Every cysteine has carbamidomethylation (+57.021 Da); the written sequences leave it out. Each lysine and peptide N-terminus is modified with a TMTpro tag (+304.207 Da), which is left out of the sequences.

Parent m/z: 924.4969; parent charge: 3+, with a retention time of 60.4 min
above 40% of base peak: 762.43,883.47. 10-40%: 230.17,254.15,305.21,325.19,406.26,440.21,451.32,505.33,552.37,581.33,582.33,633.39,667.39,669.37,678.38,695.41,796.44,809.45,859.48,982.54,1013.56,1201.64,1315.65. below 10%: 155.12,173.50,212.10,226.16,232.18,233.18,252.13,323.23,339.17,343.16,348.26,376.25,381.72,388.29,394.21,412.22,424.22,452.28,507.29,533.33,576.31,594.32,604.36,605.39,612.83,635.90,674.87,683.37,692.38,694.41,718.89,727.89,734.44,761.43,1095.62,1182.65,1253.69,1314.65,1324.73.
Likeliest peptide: TVQEPPGSM[+15.9949]SIAASLVSEDTK
Reliability: very likely
PTMs: oxidation on M9; Chemical formula: C106[13C]14H201N25[15N]4O42S; Mass error: +4.8 ppm; Intensity explained: 52%; Backbone bonds with an ion: 16 of 20; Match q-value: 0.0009; Stretches of unproven order: P6-G7, S8-I11
Fragment annotation: 252.13 int. PPG | 305.21 cleaved tag | 339.17 int. PPGS | 406.26 b1+ | 451.32 y1+ | 505.33 b2+ | 552.37 y2+ | 605.39 a3+ | 633.39 b3+ | 667.39 y3+ | 734.44 a4+ | 762.43 b4+ | 796.44 y4+ | 859.48 b5+ | 883.47 y5+ | 982.54 y6+ | 1013.56 b7+ | 1095.62 y7+ | 1182.65 y8+ | 1253.69 y9+ | 1324.73 y10+

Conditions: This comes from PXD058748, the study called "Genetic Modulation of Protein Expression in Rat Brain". Species of origin: Rattus norvegicus. Recorded for this sample: material: whole brain. Proteins were proteolysed with trypsin. Which instrument and fragmentation? Orbitrap Fusion and HCD.